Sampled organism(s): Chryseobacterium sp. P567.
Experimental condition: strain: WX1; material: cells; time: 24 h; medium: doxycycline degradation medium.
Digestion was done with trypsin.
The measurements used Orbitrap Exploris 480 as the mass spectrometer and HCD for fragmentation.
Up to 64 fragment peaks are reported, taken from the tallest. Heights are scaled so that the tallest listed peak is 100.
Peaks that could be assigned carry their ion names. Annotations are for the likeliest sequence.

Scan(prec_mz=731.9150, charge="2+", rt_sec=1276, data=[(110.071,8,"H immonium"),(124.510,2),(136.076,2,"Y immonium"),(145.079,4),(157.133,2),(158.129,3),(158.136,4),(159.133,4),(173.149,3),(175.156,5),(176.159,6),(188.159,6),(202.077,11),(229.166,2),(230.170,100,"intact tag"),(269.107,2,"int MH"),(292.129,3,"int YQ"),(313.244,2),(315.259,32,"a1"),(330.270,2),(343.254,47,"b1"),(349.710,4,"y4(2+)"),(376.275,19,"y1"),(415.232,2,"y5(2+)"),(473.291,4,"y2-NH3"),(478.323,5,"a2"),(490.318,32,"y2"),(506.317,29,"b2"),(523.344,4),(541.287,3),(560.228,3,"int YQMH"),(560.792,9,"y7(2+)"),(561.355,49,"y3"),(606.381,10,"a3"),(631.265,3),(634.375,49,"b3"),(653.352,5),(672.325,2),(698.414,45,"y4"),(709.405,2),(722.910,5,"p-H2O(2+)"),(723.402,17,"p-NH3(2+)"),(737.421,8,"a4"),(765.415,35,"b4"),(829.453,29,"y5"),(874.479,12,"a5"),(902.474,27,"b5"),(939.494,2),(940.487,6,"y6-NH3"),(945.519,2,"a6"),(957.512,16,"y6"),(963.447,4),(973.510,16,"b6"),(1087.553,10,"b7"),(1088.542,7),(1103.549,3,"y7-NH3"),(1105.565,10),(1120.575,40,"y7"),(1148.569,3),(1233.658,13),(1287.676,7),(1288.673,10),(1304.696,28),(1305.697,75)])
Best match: (tmt)-IYQMHANK(tmt), almost certain
Modifications: a TMT 6/10/11-plex tag on the N-terminus and a TMT 6/10/11-plex tag on K8
Elemental formula: C60[13C]8H109N15[15N]2O16S
Precursor error: -0.9 ppm
Stretches of unproven order: none